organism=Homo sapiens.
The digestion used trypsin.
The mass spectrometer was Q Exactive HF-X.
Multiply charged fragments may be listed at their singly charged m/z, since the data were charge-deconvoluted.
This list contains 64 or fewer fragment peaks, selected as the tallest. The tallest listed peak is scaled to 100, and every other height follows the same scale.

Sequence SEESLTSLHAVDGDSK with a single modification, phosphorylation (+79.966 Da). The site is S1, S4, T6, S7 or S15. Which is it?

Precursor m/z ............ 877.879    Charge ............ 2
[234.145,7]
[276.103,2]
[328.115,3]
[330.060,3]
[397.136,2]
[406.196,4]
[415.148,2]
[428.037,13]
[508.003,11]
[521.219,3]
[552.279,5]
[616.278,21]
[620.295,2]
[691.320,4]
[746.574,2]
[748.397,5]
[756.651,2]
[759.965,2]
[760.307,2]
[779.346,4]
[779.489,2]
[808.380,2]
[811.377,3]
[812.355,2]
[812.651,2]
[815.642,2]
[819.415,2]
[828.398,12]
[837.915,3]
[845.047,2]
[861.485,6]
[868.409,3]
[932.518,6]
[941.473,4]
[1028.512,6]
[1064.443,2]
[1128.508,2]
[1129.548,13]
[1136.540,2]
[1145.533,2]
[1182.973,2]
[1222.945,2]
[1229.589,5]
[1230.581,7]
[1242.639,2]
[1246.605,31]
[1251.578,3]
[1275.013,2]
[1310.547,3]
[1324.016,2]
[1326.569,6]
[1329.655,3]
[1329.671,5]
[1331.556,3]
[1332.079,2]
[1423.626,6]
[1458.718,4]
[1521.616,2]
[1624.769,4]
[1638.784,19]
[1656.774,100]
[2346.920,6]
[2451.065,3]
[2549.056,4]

The assignment to S1 agrees with y13+ at 1329.671 and y14+ at 1458.718, while the assignment to S4 does not. The ion evidence from y11+ at 1129.548, y13+ at 1329.671 and y14+ at 1458.718 matches a modified S1 and not a modification on T6. The modification must be on S1, not on S7, to fit y10+ at 1028.512, y11+ at 1129.548 and y13+ at 1329.671. S[+79.9663]EESLTSLHAVDGDSK, with S1 as the site.

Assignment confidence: very strong, 99%
Peak annotations: 234.145 [y2+], 328.115 [b3-H3PO4+], 406.196 [y4+], 415.148 [b4-H3PO4+], 521.219 [y5+], 620.295 [y6+], 691.320 [y7+], 811.377 [y8-NH3+], 828.398 [y8+], 941.473 [y9+], 1028.512 [y10+], 1064.443 [b9+], 1129.548 [y11+], 1136.540 [b11-H3PO4+], 1242.639 [y12+], 1251.578 [b12-H3PO4+], 1329.671 [y13+], 1331.556 [b12-H2O+], 1423.626 [b14-H3PO4+], 1458.718 [y14+], 1521.616 [b14+]